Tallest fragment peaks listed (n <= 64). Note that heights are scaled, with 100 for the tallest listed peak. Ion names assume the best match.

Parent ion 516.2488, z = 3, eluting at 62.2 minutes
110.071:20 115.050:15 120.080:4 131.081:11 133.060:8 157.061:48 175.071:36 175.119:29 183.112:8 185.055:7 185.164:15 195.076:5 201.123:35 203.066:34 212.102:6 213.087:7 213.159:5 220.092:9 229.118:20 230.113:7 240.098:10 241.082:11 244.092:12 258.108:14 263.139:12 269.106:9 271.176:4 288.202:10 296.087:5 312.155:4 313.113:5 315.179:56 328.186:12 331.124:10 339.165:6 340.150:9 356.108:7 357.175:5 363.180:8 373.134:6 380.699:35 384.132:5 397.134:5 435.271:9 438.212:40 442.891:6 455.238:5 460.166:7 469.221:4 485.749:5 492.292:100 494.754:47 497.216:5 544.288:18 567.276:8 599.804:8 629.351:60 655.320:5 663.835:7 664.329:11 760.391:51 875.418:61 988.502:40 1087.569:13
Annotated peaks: 110.07 [imm. H], 120.08 [imm. F], 175.07 [a2], 175.12 [y1], 185.06 [b2-H2O], 185.16 [int. VL-CO], 201.12 [int. EV-CO], 203.07 [b2], 213.16 [int. VL], 229.12 [int. EV], 230.11 [int. QE-CO], 240.10 [int. QE-H2O], 244.09 [int. DQ], 258.11 [int. QE], 269.11 [int. MH], 271.18 [y2-NH3], 288.20 [y2], 313.11 [b3-H2O], 315.18 [y5++], 328.19 [int. VLD], 331.12 [b3], 339.17 [int. QEV-H2O], 357.18 [int. QEV], 373.13 [int. DQE], 380.70 [y6++], 384.13 [int. DMH], 435.27 [y3], 438.21 [y7++], 455.24 [int. HGFL], 460.17 [b4], 485.75 [y8-H2O++], 492.29 [y4], 494.75 [y8++], 497.22 [int. LDMH], 544.29 [y9++], 599.80 [y10-H2O++], 629.35 [y5], 663.84 [y11-H2O++], 664.33 [y11-NH3++], 760.39 [y6], 875.42 [y7], 988.50 [y8], 1087.57 [y9]
Suggested sequence: SDQEVLDMHGFLR, high, 99%
Modified residues: none
Theoretical neutral mass: 1545.7246 Da
Precursor error: -0.0 ppm
Explained intensity: 82%
Cleavages seen: 11 of 12
Source protein: Protein PML (PML, P29590)
Taxon: Homo sapiens
Neutral mass: 1545.725 Da
Residues whose order the peaks leave open: S1-D2

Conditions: Organism(s): Homo sapiens. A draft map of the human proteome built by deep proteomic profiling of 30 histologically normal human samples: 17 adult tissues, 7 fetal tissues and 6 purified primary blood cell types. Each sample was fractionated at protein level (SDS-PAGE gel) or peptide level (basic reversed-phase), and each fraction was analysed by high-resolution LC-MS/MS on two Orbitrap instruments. Fragmentation technique: HCD.